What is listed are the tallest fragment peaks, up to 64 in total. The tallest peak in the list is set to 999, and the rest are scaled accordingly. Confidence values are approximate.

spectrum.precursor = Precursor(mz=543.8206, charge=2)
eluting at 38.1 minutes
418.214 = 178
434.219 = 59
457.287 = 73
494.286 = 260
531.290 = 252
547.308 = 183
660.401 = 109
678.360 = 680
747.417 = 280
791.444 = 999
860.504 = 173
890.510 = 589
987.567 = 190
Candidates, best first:
  VPVLFIAGDR [very strong, 99%]
Precursor error: +3.0 ppm | Explained intensity: 74% | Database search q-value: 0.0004 | Measured neutral mass: 1085.627 Da
Peaks accounted for:
y_5+ 531.290
y_6+ 678.360
y_7+ 791.444
y_8+ 890.510
y_9+ 987.567
y_9++ 494.286

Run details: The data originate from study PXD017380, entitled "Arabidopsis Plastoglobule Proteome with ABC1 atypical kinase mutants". The biological material was derived from Arabidopsis thaliana. Conditions of this sample: strain: Col-0; time: 2.5 weeks growth; medium: soil, 16 hour photoperiod. Proteolysis: trypsin. Mass spectrometer used: Q Exactive.